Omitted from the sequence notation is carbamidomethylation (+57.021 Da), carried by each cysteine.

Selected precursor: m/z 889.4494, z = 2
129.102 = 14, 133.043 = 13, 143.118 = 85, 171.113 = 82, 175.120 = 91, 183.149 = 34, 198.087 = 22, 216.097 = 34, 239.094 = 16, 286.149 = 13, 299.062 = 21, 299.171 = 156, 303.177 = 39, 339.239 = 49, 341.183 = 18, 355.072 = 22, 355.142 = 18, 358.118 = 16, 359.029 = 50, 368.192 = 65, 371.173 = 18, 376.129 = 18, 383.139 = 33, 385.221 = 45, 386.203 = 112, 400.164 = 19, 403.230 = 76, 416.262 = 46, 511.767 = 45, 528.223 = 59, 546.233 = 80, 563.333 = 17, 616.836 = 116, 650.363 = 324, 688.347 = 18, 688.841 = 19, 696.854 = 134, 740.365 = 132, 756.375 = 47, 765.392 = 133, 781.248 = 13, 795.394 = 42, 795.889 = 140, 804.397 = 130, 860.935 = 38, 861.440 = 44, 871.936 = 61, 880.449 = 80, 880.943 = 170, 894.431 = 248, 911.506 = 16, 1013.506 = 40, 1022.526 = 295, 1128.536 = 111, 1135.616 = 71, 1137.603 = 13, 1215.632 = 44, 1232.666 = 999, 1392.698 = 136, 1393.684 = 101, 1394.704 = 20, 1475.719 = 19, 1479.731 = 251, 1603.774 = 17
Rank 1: GLQSCPIKEDSFLQR
Estimated confidence: 99%
Other contenders: n/a
Modifications: only the fixed ones | Error: +0.8 ppm | Intensity explained: 89% | Cleavages seen: 14 of 14 | Neutral mass: 1776.884 Da | Order not fixed by the main ion series: none
Peak annotations: 133.043 imm. C(cam), 143.118 a2+, 171.113 b2+, 175.120 y1+, 198.087 internal QS-H2O, 216.097 internal QS, 286.149 y2-NH3+, 299.171 b3+, 303.177 y2+, 339.239 internal PIK, 358.118 internal QSC-H2O, 368.192 b4-H2O+, 371.173 internal CPI, 376.129 internal QSC, 386.203 b4+, 416.262 y3+, 511.767 y8++, 528.223 b5-H2O+, 546.233 b5+, 563.333 y4+, 616.836 y10++, 650.363 y5+, 688.347 y11-NH3++, 696.854 y11++, 740.365 y12++, 756.375 b7+, 765.392 y6+, 795.394 y13-H2O++, 795.889 y13-NH3++, 804.397 y13++, 860.935 y14++, 861.440 y14++ 13C, 880.449 p-H2O++, 880.943 p-NH3++, 894.431 y7+, 1013.506 b9+, 1022.526 y8+, 1128.536 b10+, 1135.616 y9+, 1215.632 y10-NH3+, 1232.666 y10+, 1392.698 y11+, 1475.719 b13+, 1479.731 y12+, 1603.774 b14+

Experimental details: The specimen is from Homo sapiens. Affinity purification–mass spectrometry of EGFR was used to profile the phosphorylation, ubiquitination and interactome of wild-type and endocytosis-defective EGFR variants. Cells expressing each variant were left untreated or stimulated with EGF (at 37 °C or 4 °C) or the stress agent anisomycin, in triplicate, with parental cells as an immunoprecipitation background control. Sample details: material: cells; extract: EGFR immunoprecipitate; method: AP-MS, Q Exactive. Fragmentation mode: HCD.